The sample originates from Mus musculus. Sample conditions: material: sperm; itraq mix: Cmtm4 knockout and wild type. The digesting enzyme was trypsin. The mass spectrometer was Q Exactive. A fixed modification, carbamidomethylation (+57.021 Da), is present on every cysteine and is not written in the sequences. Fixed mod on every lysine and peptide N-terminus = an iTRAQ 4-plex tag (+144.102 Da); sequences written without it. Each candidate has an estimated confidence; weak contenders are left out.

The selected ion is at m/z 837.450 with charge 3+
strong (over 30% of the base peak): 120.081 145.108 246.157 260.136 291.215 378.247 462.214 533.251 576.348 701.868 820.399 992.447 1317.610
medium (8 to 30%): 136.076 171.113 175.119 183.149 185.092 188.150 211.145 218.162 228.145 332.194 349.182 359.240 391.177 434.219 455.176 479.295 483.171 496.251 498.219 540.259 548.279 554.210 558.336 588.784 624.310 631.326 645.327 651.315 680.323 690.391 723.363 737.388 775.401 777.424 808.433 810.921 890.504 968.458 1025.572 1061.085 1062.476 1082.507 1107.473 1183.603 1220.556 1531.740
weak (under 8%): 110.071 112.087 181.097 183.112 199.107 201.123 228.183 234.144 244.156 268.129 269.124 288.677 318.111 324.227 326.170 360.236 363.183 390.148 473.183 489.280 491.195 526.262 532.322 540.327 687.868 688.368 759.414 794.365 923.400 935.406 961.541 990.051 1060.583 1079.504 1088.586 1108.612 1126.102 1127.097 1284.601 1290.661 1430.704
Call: DMAAFNERPIIFALSNPTSK (prob. 0.99)
Elemental formula: C107[13C]6H180N28[15N]2O32S | Calculated mass: 2509.3243 Da | Cleavages seen: 19 of 19 | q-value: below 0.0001 | Protein: NADP-dependent malic enzyme (Me1, P06801) | Protein positions: 393-412 | Precursor neutral mass: 2509.328 Da | Order taken from the database: none
Peak labels: imm R-NH3 (112.087) | imm F (120.081) | intact tag (145.108) | int(PT-CO) (171.113) | int(PT-H2O) (181.097) | int(LS-H2O) (183.112) | int(PI-CO) (183.149) | int(PT) (199.107) | int(LS) (201.123) | int(PI) (211.145) | b1 (260.136) | y4++ (288.677) | y1 (291.215) | int(PII) (324.227) | int(IFA) (332.194) | y2-H2O (360.236) | a2 (363.183) | y2 (378.247) | b2 (391.177) | a3 (434.219) | b3 (462.214) | y3 (479.295) | b4 (533.251) | b8++ (540.259) | y4-H2O (558.336) | y4 (576.348) | b9++ (588.784) | b10++ (645.327) | b5 (680.323) | y5 (690.391) | b11++ (701.868) | y6-H2O (759.414) | b12++ (775.401) | y6 (777.424) | b6 (794.365) | b13++ (810.921) | y7 (890.504) | b7 (923.400) | y8 (961.541) | y18++ (1060.583) | y18++ M+1 (1061.085) | b8-NH3 (1062.476) | b8 (1079.504) | y9 (1108.612) | y19++ (1126.102)